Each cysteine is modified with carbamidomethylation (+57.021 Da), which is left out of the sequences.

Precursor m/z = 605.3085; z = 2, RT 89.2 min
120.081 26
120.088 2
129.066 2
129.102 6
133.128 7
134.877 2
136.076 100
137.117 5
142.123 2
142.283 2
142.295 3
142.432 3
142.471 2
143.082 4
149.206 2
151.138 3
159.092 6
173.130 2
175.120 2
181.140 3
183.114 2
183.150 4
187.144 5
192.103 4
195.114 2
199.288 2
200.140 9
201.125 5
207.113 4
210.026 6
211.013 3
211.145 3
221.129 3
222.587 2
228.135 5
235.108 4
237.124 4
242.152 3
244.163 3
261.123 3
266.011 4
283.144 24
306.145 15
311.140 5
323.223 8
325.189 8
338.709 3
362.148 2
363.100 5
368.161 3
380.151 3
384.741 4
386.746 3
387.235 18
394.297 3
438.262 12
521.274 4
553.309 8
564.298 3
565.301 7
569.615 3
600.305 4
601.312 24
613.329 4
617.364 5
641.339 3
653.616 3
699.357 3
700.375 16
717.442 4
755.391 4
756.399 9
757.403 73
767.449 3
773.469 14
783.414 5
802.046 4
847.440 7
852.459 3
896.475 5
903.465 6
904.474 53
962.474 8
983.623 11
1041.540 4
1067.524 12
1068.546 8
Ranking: {"AAYFGVYDTAK[Label:2H(4)]": "secure"}
Mods: a SILAC label on K11; Calculated monoisotopic mass: 1208.6015 Da; Share of listed intensity explained: 55%; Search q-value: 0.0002; Neutral mass: 1208.602 Da; Stretches of unproven order: Y7-D8, T9-A10
Fragment annotation: 120.08 = imm(F); 133.13 = y1-H2O; 136.08 = imm(Y); 143.08 = b2; 151.14 = y1; 207.11 = internal-AY-CO; 235.11 = internal-AY; 283.14 = internal-YF-CO; 306.15 = b3; 311.14 = internal-YF; 323.22 = y3; 368.16 = internal-YFG; 601.31 = y5; 700.38 = y6; 757.40 = y7; 904.47 = y8; 1067.52 = y9

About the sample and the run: The sample originates from Homo sapiens. Protease used: trypsin. Spectra were recorded on Orbitrap Fusion using HCD fragmentation.